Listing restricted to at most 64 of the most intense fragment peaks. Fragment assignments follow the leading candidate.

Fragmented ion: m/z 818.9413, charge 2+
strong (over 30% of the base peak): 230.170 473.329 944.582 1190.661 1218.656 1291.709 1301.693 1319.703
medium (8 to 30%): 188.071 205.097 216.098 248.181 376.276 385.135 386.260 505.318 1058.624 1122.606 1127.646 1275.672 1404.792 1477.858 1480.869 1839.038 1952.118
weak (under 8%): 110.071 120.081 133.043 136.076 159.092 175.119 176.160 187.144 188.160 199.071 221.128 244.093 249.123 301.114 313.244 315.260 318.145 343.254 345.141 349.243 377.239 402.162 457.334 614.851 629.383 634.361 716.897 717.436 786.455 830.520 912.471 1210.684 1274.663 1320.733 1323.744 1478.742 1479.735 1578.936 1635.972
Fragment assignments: 133.043 immonium C(cam); 159.092 immonium W; 205.097 y1; 230.170 tag ion; 315.260 a1; 343.254 b1; 716.897 b9^2; 944.582 b4; 1058.624 b6; 1190.661 a7; 1218.656 b7; 1291.709 a8; 1301.693 b8-H2O; 1319.703 b8
Candidate sequences:
- (+229.16)-LK(+229.16)EDGGC(+57.02)TIW (almost certain, 99%)
PTMs: a TMT 6/10/11-plex tag on the N-terminus, a TMT 6/10/11-plex tag on K2 and carbamidomethylation on C7; Molecular formula: C67[13C]8H119N15[15N]2O21S; Precursor mass error: -1.0 ppm; Share of listed intensity explained: 48%; Bonds covered: 6 of 9; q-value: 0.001; Source protein: ATP-dependent RNA helicase DDX1 (DDX1, Q92499); Observed mass: 1635.868 Da; Order not shown by the fragments: K2-D4

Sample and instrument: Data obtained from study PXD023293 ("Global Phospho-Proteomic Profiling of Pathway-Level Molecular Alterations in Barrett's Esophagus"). The sample was taken from Homo sapiens. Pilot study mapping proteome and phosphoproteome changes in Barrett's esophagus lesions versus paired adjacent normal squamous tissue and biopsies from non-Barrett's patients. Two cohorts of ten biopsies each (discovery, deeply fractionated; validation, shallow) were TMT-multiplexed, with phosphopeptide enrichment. The sample was digested using trypsin. Acquisition was done on Q Exactive HF-X. Peaks come from MaxQuant's processed lists, in which most multiply charged fragments are given as 1+.